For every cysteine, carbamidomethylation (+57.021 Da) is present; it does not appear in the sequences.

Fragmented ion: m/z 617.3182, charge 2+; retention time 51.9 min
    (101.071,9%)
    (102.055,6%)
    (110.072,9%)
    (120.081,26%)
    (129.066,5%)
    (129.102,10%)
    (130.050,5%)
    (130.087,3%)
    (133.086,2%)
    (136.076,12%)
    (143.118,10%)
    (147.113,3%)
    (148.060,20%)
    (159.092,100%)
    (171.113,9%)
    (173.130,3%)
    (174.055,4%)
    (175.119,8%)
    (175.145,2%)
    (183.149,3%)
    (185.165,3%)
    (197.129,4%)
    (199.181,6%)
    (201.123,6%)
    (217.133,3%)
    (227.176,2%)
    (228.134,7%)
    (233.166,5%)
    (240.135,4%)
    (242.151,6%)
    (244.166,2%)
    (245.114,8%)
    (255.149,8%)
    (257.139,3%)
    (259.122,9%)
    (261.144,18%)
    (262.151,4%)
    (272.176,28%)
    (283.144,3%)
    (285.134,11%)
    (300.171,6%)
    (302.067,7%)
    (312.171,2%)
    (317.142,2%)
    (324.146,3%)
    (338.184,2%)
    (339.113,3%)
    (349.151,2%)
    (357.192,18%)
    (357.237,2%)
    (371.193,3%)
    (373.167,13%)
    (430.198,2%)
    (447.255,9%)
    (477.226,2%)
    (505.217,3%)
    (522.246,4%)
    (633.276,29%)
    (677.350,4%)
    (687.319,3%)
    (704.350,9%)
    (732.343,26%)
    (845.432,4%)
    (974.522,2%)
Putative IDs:
1. HFGYQVLQIE [0.99]
Monoisotopic mass: 1232.6190 Da
Error: +2.3 ppm
Share of listed intensity explained: 37%
From protein: Integrin alpha-L (Itgal, P24063)
Residues: 41-50
Organism: Mus musculus
Measured neutral mass: 1232.622 Da
Cleavage: one end was not made by the enzyme
Annotation:
imm Q: 101.071
imm E: 102.055
imm H: 110.072
imm F: 120.081
y1-H2O: 130.050
imm Y: 136.076
y1: 148.060
a2: 257.139
y2: 261.144
b2: 285.134
b5++: 317.142
b3-H2O: 324.146
int(GYQ): 349.151
y3-H2O: 371.193
a4: 477.226
b4: 505.217
b5: 633.276
a6: 704.350
b6: 732.343
b7: 845.432

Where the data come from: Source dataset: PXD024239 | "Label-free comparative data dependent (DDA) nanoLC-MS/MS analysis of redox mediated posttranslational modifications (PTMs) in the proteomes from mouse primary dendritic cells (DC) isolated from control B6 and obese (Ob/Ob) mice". Sample: Mus musculus. Proteolysis: trypsin. Instrument of acquisition: Q Exactive HF.